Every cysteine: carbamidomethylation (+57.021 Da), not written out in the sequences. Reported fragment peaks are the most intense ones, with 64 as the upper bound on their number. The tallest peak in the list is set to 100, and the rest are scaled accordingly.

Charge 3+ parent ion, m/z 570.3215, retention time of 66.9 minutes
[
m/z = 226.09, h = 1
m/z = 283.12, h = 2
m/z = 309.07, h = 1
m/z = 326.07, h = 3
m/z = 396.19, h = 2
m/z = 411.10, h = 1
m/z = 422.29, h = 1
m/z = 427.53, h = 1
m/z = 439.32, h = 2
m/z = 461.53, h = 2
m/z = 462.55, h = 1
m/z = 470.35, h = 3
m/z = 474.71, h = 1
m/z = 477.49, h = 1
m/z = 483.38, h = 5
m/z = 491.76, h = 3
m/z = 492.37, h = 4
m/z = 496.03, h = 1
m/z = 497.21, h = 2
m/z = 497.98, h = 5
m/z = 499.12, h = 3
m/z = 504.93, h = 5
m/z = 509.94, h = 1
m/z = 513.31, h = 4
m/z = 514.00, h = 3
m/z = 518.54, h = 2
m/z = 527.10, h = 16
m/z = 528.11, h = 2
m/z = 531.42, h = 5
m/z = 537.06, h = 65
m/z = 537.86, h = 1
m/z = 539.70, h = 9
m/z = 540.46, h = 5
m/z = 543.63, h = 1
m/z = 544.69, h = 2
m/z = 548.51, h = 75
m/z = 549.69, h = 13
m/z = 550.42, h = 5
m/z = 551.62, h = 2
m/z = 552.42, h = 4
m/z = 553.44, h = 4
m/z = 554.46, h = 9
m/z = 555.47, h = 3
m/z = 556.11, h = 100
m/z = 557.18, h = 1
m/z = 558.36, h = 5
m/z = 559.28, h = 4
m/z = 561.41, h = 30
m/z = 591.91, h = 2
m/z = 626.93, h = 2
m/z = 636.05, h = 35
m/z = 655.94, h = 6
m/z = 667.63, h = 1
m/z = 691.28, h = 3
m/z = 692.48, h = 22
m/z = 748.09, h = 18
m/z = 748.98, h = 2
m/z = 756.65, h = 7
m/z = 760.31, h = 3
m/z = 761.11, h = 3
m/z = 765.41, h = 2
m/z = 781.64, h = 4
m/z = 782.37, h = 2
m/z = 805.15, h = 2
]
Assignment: [+43.0058]-GPQIYVSRTHPGLLK
ID confidence: 0.75
Ions assigned:
326.07	b3
439.32	b4
527.10	y5
528.11	y5 isotope
537.06	y14³⁺
554.46	y10²⁺
591.91	b10²⁺
636.05	y11²⁺
692.48	y12²⁺
756.65	y13²⁺

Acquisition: The sample material stems from Bacillus subtilis subsp. subtilis str. 168. Sample details: strain: 168 trp+; material: cells; extract: Lys-C digest; method: LTQ Orbitrap Elite, CID. Fragmentation mode: CID. Fragments were measured at unit resolution, so match them within 0.5 m/z.